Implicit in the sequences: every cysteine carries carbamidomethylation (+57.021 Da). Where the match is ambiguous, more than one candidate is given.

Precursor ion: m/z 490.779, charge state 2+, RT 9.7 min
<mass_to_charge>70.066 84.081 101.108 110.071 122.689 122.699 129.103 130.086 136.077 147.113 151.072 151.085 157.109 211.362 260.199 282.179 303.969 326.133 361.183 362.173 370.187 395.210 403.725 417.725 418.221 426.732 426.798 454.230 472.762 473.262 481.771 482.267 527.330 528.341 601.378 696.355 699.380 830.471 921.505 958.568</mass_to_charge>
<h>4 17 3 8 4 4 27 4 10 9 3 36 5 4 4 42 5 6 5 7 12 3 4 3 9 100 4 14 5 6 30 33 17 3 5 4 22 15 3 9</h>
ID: unidentified

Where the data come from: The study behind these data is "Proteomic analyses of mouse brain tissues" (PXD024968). The sample analysed here came from Mus musculus. Enzyme: trypsin. Fragmentation by HCD; spectra measured on Q Exactive HF.